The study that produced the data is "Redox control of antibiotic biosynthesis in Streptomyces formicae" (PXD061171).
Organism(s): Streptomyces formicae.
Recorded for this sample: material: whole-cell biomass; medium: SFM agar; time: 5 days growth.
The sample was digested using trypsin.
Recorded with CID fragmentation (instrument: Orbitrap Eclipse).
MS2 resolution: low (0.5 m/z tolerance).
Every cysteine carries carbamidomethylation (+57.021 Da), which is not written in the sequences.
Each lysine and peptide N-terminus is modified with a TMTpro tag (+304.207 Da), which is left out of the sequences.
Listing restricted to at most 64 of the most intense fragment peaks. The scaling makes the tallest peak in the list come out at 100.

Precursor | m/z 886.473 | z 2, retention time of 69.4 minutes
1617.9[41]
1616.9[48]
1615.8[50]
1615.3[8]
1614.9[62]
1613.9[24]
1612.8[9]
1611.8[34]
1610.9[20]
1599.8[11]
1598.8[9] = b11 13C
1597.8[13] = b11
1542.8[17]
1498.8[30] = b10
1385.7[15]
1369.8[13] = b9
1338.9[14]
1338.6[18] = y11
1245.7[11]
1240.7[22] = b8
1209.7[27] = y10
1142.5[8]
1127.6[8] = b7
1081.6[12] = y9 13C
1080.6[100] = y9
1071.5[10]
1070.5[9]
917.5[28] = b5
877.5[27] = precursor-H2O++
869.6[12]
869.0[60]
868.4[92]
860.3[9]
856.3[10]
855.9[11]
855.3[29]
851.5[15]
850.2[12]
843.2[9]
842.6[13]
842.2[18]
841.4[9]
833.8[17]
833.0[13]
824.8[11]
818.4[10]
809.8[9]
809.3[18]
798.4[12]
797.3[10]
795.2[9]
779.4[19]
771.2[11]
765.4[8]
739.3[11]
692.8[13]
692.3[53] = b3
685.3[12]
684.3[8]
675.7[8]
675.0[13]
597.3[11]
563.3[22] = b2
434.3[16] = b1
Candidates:
#1 EEEPQPLLEEVR (confidence 99%)
PTMs: only the fixed ones
Chemical formula: C71[13C]7H127N17[15N]2O27
Monoisotopic mass: 1770.9324 Da
Intensity explained: 30%
Cleavages seen: 9 of 11
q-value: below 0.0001
Source protein: histidine kinase (KY5_5540c, A0A291QG70)
Residues: 314-325
Residues whose order the peaks leave open: P4-Q5, P6-L7